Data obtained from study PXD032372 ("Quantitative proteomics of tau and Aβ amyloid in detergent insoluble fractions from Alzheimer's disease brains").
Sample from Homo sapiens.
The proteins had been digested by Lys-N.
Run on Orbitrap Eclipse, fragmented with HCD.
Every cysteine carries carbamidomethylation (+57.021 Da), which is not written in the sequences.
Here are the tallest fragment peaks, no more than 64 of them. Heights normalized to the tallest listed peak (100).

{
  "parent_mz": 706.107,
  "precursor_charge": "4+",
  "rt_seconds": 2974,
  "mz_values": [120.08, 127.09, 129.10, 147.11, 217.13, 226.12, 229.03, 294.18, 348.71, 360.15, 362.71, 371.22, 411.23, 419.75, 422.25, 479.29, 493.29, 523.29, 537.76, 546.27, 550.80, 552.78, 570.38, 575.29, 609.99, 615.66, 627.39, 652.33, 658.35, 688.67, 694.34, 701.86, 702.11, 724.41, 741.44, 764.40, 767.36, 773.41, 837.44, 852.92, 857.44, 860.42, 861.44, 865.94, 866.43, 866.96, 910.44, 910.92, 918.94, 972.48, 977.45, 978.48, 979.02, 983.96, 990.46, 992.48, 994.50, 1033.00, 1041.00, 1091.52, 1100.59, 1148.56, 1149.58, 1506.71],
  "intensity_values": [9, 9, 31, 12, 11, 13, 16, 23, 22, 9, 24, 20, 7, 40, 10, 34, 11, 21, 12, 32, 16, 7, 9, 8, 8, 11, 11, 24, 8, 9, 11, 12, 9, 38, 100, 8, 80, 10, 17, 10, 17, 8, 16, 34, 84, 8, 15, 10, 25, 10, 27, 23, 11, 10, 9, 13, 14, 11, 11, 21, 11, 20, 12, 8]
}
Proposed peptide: KSRVVGNPFDSKTEQGPQVDETQFK
ID confidence: confident
Modified residues: none; Matched intensity: 84%; Cleavages seen: 18 of 24; Protein's organism: Homo sapiens
Annotation:
147.11,y1
294.18,y2
422.25,y3
523.29,y4
652.33,y5
767.36,y6
866.43,y7
994.50,y8
1091.52,y9
546.27,y9 2+
1148.56,y10
1506.71,y13
861.44,y15 2+
918.94,y16 2+
992.48,y17 2+
1041.00,y18 2+
694.34,y18 3+
570.38,b5
627.39,b6
741.44,b7
371.22,b7 2+
419.75,b8 2+
493.29,b9 2+
1100.59,b10
550.80,b10 2+
658.35,b12 2+
773.41,b14 2+
837.44,b15 2+
865.94,b16 2+
609.99,b17 3+
978.48,b18 2+
129.10,y1-H2O
977.45,y8-NH3
537.76,y9-NH3 2+
852.92,y15-NH3 2+
910.44,y16-NH3 2+
983.96,y17-NH3 2+
724.41,b7-NH3
362.71,b7-NH3 2+
411.23,b8-NH3 2+
764.40,b14-H2O 2+
857.44,b16-NH3 2+
701.86,p-NH3 4+
226.12,internal PQ
360.15,internal PFD
575.29,internal PFDSK
120.08,F immonium
702.11,p-NH3 4+ 13C